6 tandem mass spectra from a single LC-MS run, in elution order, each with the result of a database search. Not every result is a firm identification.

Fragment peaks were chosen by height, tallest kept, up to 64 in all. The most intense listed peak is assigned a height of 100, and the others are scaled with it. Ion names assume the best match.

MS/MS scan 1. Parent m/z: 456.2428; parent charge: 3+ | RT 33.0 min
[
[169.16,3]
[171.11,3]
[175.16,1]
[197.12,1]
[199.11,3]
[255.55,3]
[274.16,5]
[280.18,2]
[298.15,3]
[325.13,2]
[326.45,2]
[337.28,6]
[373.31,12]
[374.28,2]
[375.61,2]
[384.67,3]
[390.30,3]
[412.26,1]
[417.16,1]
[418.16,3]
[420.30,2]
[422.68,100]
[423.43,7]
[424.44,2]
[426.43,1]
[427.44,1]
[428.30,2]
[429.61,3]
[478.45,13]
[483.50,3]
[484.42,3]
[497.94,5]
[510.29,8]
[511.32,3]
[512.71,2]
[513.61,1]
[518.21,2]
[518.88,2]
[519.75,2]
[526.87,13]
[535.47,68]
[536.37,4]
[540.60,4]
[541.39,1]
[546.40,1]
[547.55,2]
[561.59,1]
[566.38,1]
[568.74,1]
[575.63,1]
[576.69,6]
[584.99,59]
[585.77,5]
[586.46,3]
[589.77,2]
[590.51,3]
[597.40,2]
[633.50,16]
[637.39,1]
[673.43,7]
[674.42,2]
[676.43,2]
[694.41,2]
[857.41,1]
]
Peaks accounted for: 171.11 a2 | 199.11 b2 | 274.16 y2 | 280.18 b3-H2O | 298.15 b3 | 373.31 y3 | 374.28 y3 iso1 | 422.68 y11^3 | 478.45 y8^2 | 497.94 b9^2 | 510.29 y4 | 511.32 y4 iso1 | 535.47 y9^2 | 584.99 y10^2 | 633.50 y11^2 | 673.43 y5 | 674.42 y5 iso1
Candidate: TPVND(-h2o)GKYHVVR (strong, 85%)
Elemental formula: C61H95N19O17
Bonds covered: 8 of 11
Stretches of unproven order: D5-K7, V11-R12

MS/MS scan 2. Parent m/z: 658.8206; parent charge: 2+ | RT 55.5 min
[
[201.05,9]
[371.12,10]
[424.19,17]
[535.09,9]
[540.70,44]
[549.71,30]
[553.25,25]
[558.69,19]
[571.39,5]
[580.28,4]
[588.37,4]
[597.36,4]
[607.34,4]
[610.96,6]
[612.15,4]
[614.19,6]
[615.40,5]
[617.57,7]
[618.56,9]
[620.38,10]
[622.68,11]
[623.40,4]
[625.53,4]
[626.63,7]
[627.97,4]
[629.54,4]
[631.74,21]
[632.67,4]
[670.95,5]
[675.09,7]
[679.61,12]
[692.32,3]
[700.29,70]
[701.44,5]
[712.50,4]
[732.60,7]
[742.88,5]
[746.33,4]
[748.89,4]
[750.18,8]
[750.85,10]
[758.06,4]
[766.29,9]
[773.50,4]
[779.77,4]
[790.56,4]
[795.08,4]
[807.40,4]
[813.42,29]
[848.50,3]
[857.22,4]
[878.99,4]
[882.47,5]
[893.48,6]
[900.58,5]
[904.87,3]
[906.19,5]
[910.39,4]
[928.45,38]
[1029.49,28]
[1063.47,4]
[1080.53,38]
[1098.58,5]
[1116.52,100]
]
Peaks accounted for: 201.05 b2 | 371.12 b4-H2O | 424.19 y4 | 549.71 y10-H2O^2 | 553.25 y5 | 558.69 y10^2 | 700.29 y6 | 701.44 y6 iso1 | 746.33 b7-H2O | 813.42 y7 | 893.48 b8 | 910.39 y8-H2O | 928.45 y8 | 1029.49 y9 | 1098.58 y10-H2O | 1116.52 y10
Candidate: SLSTS(fo)IFEGGYK (strong, 90%)
Elemental formula: C59H89N13O21
Bonds covered: 7 of 11
Stretches of unproven order: S1-L2, G9-K12

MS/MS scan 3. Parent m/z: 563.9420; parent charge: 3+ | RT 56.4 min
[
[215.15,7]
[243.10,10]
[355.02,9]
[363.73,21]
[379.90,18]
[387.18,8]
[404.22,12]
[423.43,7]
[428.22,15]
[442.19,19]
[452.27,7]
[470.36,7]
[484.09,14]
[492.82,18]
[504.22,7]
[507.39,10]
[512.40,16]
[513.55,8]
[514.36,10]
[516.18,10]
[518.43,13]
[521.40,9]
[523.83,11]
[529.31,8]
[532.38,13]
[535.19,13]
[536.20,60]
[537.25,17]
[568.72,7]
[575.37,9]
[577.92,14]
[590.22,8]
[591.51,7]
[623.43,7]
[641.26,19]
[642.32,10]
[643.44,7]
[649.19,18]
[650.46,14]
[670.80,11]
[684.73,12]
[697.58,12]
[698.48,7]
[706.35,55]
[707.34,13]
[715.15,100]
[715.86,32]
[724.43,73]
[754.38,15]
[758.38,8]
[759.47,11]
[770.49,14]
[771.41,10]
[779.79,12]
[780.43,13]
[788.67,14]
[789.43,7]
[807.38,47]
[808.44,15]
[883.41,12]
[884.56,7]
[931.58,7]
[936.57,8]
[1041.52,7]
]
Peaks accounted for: 215.15 a2 | 243.10 b2 | 387.18 y3-H2O | 404.22 y7^2 | 442.19 b7^2 | 492.82 b8^2 | 512.40 b9-H2O^2 | 521.40 b9^2 | 536.20 y4 | 537.25 y4 iso1 | 568.72 b10-H2O^2 | 577.92 b10^2 | 641.26 b5 | 642.32 b5 iso1 | 649.19 y5 | 706.35 y6 | 707.34 y6 iso1 | 724.43 y12^2 | 754.38 b6 | 807.38 y7 | 808.44 y7 iso1 | 883.41 b7 | 884.56 b7 iso1 | 1041.52 b9
Candidate: LEFHNIETGIMT(fo)EK (moderate, 80%); LEFHNIETGIMTER (very weak, 5%)
Different peptides fit this precursor.

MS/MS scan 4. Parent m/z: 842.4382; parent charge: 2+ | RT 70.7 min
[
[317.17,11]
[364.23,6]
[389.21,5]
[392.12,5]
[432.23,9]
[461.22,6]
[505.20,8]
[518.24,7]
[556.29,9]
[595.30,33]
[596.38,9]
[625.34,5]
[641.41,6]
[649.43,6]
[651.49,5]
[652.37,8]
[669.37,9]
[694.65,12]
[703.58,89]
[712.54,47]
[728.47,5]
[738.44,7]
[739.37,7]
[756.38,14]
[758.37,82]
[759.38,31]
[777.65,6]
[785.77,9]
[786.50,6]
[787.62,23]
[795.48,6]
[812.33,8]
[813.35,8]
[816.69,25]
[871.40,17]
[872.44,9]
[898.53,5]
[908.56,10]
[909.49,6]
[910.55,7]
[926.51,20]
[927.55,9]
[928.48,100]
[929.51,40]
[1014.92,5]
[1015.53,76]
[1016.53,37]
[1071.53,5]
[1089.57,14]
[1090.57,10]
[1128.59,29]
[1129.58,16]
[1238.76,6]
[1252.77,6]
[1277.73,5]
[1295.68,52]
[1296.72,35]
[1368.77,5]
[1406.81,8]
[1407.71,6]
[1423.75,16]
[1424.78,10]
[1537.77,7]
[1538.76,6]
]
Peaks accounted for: -
Candidate: unassigned

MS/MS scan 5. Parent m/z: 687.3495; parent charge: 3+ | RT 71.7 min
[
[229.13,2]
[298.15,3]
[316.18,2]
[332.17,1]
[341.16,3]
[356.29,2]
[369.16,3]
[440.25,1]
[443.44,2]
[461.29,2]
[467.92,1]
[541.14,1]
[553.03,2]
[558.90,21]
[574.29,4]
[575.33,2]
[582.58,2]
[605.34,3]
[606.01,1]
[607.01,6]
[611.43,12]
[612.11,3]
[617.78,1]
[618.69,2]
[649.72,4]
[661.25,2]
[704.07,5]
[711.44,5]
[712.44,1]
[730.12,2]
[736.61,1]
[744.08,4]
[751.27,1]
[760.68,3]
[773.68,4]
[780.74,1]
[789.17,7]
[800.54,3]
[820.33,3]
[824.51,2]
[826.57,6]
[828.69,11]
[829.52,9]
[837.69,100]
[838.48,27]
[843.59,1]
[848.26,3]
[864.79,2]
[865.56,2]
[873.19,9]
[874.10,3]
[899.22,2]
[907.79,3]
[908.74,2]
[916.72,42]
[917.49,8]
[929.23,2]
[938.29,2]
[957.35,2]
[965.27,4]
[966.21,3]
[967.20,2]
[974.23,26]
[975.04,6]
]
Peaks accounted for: 229.13 b2 | 298.15 b3-H2O | 369.16 b4-H2O | 461.29 y4 | 558.90 y15^3 | 574.29 y5 | 575.33 y5 iso1 | 607.01 y10^2 | 611.43 y17^3 | 704.07 y12^2 | 744.08 b14^2 | 760.68 y13^2 | 789.17 y14^2 | 800.54 b15^2 | 824.51 y7 | 828.69 y15-H2O^2 | 837.69 y15^2 | 848.26 b9 | 873.19 y16^2 | 916.72 y17^2 | 974.23 y18^2
Candidate: IDSAPGLGDFLQLHIEQGK with a sodium ion in place of a proton (+21.982 Da); the site is not settled (strong, 90%)

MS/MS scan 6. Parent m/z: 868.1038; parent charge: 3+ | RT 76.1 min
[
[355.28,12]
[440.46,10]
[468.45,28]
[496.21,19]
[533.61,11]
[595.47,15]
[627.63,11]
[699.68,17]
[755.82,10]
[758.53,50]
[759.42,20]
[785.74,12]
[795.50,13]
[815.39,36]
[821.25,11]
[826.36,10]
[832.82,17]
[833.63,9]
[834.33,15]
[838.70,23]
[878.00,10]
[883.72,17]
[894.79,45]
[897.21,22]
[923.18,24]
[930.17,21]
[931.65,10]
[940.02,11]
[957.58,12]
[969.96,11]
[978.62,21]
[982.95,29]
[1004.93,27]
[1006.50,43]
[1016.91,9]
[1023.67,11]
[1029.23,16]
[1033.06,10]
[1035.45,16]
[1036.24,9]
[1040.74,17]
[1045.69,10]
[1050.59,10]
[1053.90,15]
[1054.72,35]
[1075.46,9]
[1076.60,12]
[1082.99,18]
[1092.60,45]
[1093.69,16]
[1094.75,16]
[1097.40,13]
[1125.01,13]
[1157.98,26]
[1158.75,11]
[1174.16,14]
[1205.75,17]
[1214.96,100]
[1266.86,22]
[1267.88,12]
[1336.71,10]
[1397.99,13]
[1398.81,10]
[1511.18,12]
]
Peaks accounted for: 355.28 b4 | 440.46 a5 | 468.45 b5 | 496.21 y4 | 595.47 y5 | 699.68 b13^2 | 758.53 y6 | 759.42 y6 iso1 | 795.50 b8 | 815.39 y7 | 894.79 b16^2 | 923.18 b17^2 | 978.62 y8 | 1004.93 b18^2 | 1082.99 b20^2 | 1092.60 y9 | 1093.69 y9 iso1 | 1094.75 b10 | 1125.01 y19^2 | 1205.75 y10 | 1214.96 b22^2 | 1266.86 b12 | 1267.88 b12 iso1 | 1336.71 y11 | 1397.99 b13 | 1398.81 b13 iso1
Candidate: AGLILPTELWTAMLNYGYVGC(triox)IR (strong, 85%)
Elemental formula: C118H184N28O34S2
Bonds covered: 14 of 22
Stretches of unproven order: A1-I4, P6-E8, L9-W10, T11-A12, C21-I22

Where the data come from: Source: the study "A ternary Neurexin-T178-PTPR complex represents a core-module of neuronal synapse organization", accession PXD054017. Species listed for the study: Mus musculus and Rattus norvegicus. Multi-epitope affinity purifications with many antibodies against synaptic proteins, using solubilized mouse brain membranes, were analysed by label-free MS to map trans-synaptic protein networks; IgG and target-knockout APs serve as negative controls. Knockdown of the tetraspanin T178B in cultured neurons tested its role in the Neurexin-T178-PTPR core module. The sample: material: brain membrane fraction; treatment: affinity purification with anti-NRX3; method: Orbitrap Elite, CID top10. The protease used was trypsin. Method used for fragmentation: CID. Low-resolution MS/MS; allow 0.5 m/z on fragment masses.